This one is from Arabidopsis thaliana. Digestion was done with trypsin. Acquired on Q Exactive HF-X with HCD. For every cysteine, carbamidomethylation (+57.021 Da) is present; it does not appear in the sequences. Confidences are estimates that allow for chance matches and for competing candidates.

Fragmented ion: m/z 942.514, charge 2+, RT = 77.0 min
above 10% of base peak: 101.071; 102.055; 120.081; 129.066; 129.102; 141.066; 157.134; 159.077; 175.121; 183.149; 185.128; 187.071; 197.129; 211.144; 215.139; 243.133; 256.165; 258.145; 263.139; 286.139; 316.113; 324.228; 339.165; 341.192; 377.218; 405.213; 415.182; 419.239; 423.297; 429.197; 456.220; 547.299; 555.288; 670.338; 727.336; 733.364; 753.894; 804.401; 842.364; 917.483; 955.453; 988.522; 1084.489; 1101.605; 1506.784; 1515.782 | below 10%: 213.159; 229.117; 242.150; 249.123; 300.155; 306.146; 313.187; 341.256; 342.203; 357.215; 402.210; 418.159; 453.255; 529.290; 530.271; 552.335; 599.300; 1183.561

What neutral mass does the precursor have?
Using (m/z − 1.00728) × 2, the mass is 1883.013 Da.

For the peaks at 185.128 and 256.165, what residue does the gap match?
The gap equals 71.037 and corresponds to alanine (A), which has a residue mass of 71.037.

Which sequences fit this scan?
LAAIGEDLLAIAADQPFR
Estimated confidence: 99%

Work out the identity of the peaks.
256.165 → b3
185.128 → b2
547.299 → y4
120.081 → immonium F
988.522 → y9
804.401 → y7
157.134 → a2
917.483 → y8
1101.605 → y10
419.239 → y3
102.055 → immonium E
175.121 → y1
733.364 → y6
415.182 → int. IGED
670.338 → b7
1515.782 → y14
101.071 → immonium Q
530.271 → y4-NH3
402.210 → y3-NH3
242.150 → int. AIG
529.290 → y4-H2O
342.203 → int. DLL
313.187 → int. AAIG
300.155 → int. IGE

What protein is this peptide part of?
Protein ACTIVITY OF BC1 COMPLEX KINASE 8, chloroplastic (ABC1K8, Q93Y08), residues 571 to 588 (other genes whose proteins hold it: 1).